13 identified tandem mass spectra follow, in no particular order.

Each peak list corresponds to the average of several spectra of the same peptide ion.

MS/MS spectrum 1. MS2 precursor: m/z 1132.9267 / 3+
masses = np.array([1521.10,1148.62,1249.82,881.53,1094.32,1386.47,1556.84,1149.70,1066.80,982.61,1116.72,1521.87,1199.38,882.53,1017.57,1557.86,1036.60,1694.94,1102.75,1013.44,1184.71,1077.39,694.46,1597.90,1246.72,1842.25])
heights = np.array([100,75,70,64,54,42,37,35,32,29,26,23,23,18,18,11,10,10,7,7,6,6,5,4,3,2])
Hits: {"[iTRAQ4plex]-AILSEFTEIPPENRVPSSTTTTPASAPTPAAV": 0.90}
Annotated peaks: {"b28++": 1521.10, "b9+": 1148.62, "b22-H2O++": 1249.82, "y10+": 881.53, "b25++": 1386.47, "y17+": 1556.84, "b9+ 13C": 1149.70, "y11+": 982.61, "b21-H2O++": 1199.38, "y10+ 13C": 882.53, "b8-H2O+": 1017.57, "y17+ 13C": 1557.86, "b17++": 1013.44, "y13+": 1184.71}

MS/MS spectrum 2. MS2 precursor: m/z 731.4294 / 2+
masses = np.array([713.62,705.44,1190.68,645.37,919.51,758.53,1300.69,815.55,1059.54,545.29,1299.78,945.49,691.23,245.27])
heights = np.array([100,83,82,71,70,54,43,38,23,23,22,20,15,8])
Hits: {"[iTRAQ4plex]-QTVATLGENIK[iTRAQ4plex]": 0.90}
Annotated peaks: {"b5+": 645.37, "b6+": 758.53, "b7+": 815.55, "y9++": 545.29, "a1+": 245.27}

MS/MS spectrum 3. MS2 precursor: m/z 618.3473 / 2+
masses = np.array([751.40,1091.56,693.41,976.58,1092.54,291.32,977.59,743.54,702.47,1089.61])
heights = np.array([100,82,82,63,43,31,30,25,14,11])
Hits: {"[iTRAQ4plex]-DLLGWESK[iTRAQ4plex]": 0.90}
Annotated peaks: {"y4+": 693.41, "y7+": 976.58, "y1+": 291.32, "y7+ 13C": 977.59}

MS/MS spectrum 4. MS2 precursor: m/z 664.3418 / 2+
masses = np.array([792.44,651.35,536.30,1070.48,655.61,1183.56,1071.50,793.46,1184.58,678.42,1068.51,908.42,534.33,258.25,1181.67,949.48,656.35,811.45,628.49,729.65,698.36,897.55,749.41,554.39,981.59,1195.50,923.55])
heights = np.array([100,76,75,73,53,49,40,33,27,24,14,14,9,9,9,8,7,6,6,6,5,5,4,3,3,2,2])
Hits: {"[iTRAQ4plex]-LYDDLNAGFR": 0.90}
Annotated peaks: {"y7+": 792.44, "b4+": 651.35, "b3+": 536.30, "y9+": 1070.48, "precursor-H2O++": 655.61, "y9+ 13C": 1071.50, "y7+ 13C": 793.46, "b1+": 258.25, "b7+": 949.48}

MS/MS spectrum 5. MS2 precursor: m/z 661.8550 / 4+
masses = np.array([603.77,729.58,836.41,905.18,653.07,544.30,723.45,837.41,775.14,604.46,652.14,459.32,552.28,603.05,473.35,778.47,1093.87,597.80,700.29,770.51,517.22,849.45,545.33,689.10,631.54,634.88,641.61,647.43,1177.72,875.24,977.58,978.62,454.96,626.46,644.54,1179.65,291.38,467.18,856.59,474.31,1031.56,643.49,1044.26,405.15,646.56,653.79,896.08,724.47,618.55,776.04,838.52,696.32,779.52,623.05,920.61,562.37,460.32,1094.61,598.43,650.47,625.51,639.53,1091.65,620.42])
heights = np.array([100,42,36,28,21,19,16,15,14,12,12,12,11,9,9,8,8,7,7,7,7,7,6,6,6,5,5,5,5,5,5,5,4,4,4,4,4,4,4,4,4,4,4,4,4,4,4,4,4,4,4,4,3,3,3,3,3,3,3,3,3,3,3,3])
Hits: {"[iTRAQ4plex]-TNTDFLPYN[Deamidated]GDGFK[iTRAQ4plex]VQVPAK[iTRAQ4plex]": 0.98}
Annotated peaks: {"y14+++": 603.77, "b6+": 836.41, "y14++": 905.18, "b5+": 723.45, "b6+ 13C": 837.41, "y12++": 775.14, "y3+": 459.32, "y8++": 603.05, "y10++": 689.10, "b19++": 1177.72, "y13++": 856.59, "b16++": 1044.26, "b5+ 13C": 724.47, "y3+ 13C": 460.32}

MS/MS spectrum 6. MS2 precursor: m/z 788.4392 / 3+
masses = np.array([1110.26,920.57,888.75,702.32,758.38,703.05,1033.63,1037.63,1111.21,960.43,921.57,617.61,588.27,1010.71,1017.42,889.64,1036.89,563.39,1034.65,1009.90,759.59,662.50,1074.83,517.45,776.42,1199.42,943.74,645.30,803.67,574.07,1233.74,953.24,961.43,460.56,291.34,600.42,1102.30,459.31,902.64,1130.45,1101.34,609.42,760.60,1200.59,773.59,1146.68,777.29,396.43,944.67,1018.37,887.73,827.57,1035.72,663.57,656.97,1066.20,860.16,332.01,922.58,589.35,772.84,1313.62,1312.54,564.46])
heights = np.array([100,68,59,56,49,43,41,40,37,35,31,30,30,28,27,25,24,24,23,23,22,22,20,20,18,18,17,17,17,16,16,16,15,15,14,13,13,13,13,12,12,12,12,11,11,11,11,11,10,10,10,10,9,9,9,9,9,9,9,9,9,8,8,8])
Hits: {"[iTRAQ4plex]-AENEGLSDGLSLIEEVK[iTRAQ4plex]K[iTRAQ4plex]": 0.99}
Annotated peaks: {"y5+": 920.57, "y14++": 888.75, "y10++": 702.32, "b6+": 758.38, "y6+": 1033.63, "b8+": 960.43, "y5+ 13C": 921.57, "y8++": 617.61, "b4+": 588.27, "b9+": 1017.42, "y2+": 563.39, "y6+ 13C": 1034.65, "y3+": 662.50, "y17++": 1074.83, "y6++": 517.45, "b5+": 645.30, "y12++": 803.67, "y7++ or y13+++": 574.07, "y8+": 1233.74, "y15++": 953.24, "b8+ 13C": 961.43, "y1+": 291.34, "b11-H2O++": 600.42, "b3+": 459.31, "b10+": 1130.45, "b11++": 609.42, "y7+": 1146.68, "y4++": 396.43, "b9+ 13C": 1018.37, "y3+ 13C": 663.57, "b12-H2O++": 656.97, "y13++": 860.16, "b4+ 13C": 589.35, "y2+ 13C": 564.46}

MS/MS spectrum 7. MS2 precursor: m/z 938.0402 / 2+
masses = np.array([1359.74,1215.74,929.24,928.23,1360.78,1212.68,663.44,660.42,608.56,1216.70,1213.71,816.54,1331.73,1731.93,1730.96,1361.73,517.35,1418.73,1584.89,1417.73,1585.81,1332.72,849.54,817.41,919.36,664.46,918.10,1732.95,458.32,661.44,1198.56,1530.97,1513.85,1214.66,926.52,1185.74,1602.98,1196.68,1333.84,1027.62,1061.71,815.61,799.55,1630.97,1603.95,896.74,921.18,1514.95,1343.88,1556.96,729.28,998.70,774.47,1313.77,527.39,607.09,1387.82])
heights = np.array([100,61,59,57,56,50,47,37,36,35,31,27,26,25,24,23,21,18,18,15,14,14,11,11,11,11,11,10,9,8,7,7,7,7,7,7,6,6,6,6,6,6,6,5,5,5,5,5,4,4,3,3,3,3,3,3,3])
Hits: {"[iTRAQ4plex]-TVISDRPLWFPGAK[iTRAQ4plex]": 0.99}
Annotated peaks: {"b10+": 1359.74, "y9+": 1215.74, "precursor-H2O++": 929.24, "b10+ 13C": 1360.78, "b9+": 1212.68, "y5+": 663.44, "b5+": 660.42, "y9++": 608.56, "y9+ 13C": 1216.70, "b9+ 13C": 1213.71, "b6+": 816.54, "a10+": 1331.73, "a4+": 517.35, "b13+": 1584.89, "y11+": 1417.73, "b13+ 13C": 1585.81, "y6+": 849.54, "b6+ 13C": 817.41, "y5+ 13C": 664.46, "b3+": 458.32, "b5+ 13C": 661.44, "y12+": 1530.97, "y13++": 815.61, "b6-NH3+": 799.55, "a13+": 1556.96, "a8+": 998.70, "y10-NH3+": 1313.77, "b4-H2O+": 527.39}

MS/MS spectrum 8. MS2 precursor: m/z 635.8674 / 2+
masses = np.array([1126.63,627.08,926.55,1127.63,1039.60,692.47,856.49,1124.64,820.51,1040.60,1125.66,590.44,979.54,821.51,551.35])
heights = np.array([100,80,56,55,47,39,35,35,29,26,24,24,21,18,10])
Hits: {"[iTRAQ4plex]-SLAYQIIYR": 0.99}
Annotated peaks: {"precursor-H2O++": 627.08, "y7+": 926.55, "y8+": 1039.60, "y5+": 692.47, "b6+": 820.51, "y8+ 13C": 1040.60, "b6+ 13C": 821.51, "a4+": 551.35}

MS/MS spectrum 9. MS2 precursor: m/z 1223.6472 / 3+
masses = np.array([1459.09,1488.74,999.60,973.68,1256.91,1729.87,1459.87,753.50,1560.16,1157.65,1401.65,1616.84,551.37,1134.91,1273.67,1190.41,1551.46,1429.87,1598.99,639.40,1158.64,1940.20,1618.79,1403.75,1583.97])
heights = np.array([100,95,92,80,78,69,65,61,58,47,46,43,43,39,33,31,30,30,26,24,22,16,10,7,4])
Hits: {"[iTRAQ4plex]-VNITEK[iTRAQ4plex]PIASSPDLSVLQSEDSAFVDSPYK[iTRAQ4plex]": 0.90}
Annotated peaks: {"b25++": 1459.09, "y12+": 1488.74, "y7+": 999.60, "b6+": 973.68, "b21++": 1256.91, "y14+": 1729.87, "y5+": 753.50, "b27++": 1560.16, "y9+": 1157.65, "y11+": 1401.65, "y13+": 1616.84, "y3+": 551.37, "b19++": 1134.91, "b20-H2O++": 1190.41, "y9+ 13C": 1158.64, "b16+": 1940.20}

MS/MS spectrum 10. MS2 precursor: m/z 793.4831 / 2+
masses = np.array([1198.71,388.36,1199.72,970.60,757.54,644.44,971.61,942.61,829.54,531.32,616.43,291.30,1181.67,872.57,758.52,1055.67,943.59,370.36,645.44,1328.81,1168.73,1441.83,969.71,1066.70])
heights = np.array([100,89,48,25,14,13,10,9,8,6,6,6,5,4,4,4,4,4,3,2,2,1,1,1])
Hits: {"[iTRAQ4plex]-LC[Carbamidomethyl]LLLNVIDPK[iTRAQ4plex]": 0.99}
Annotated peaks: {"b9+": 1198.71, "y2+": 388.36, "b9+ 13C": 1199.72, "b7+": 970.60, "b5+": 757.54, "b4+": 644.44, "b7+ 13C": 971.61, "y7+": 942.61, "y6+": 829.54, "b3+": 531.32, "y1+": 291.30, "b9-NH3+": 1181.67, "b5+ 13C": 758.52, "y7+ 13C": 943.59, "y2-H2O+": 370.36, "b4+ 13C": 645.44, "y10+": 1328.81, "b8-NH3+": 1066.70}

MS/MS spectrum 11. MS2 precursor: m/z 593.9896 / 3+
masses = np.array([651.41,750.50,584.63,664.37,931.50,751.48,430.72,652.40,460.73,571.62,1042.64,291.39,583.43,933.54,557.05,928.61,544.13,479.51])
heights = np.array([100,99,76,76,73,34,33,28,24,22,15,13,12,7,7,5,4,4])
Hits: {"[iTRAQ4plex]-TMSAEPVAVVELPHR": 0.90}
Annotated peaks: {"y5+": 651.41, "y6+": 750.50, "b5+": 664.37, "b8+": 931.50, "y6+ 13C": 751.48, "b7++": 430.72, "y5+ 13C": 652.40, "y8++": 460.73}

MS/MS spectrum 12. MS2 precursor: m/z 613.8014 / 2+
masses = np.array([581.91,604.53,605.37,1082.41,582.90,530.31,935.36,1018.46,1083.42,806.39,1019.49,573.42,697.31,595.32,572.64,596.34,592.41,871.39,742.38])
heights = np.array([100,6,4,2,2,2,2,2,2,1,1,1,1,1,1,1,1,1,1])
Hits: {"[iTRAQ4plex]-FEM[Oxidation]EQNLR": 0.90}
Annotated peaks: no assignments

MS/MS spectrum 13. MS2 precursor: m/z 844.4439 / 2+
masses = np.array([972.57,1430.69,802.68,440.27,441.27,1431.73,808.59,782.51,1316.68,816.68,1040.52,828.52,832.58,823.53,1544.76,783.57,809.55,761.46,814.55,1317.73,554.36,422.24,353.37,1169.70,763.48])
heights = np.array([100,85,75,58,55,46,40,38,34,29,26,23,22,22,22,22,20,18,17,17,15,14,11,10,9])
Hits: {"[iTRAQ4plex]-INMVDLPLGATEDR": 0.90}
Annotated peaks: {"y13+": 1430.69, "y13+ 13C": 1431.73, "y12+": 1316.68, "b8+": 1040.52, "y7+": 761.46, "y12+ 13C": 1317.73}

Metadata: Sample from Arabidopsis thaliana. Fragmentation by CID. Low-resolution MS/MS; allow 0.5 m/z on fragment masses.